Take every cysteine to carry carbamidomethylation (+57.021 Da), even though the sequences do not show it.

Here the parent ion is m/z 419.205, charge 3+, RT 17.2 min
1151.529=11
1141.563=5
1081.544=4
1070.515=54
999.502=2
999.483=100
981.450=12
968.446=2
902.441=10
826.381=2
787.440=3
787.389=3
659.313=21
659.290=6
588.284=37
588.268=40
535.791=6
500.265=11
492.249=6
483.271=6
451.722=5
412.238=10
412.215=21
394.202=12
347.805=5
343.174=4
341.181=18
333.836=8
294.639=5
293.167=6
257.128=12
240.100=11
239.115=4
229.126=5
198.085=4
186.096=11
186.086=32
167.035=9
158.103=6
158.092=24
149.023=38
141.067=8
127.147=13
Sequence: NAAPDKAPGSGDR
Reliability: very high
Competing matches: none found
Mods: none
Molecular formula: C50H82N18O20
Matched intensity: 62%
Bonds covered: 7 of 12
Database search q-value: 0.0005
Species: Pan troglodytes
Stretches of unproven order: P8-R13
Fragment matches:
| m/z | ion |
|---|---|
| 158.092 | a2 |
| 186.086 | b2 |
| 229.126 | a3 |
| 239.115 | b3-H2O |
| 240.100 | b3-NH3 |
| 257.128 | b3 |
| 294.639 | y6++ |
| 341.181 | int(PDK) |
| 394.202 | y8++ |
| 412.215 | int(APDK) |
| 451.722 | y9++ |
| 588.268 | y6 |
| 659.313 | y7 |
| 902.441 | y9 |
| 999.483 | y10 |
| 1070.515 | y11 |
| 1141.563 | y12 |

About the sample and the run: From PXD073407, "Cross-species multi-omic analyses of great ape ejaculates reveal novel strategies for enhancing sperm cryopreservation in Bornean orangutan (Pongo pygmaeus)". Species listed for the study: Pan troglodytes and Pongo pygmaeus. The sample: material: sperm cells. The peptides come from proteins digested with trypsin. The instrument was Orbitrap Fusion.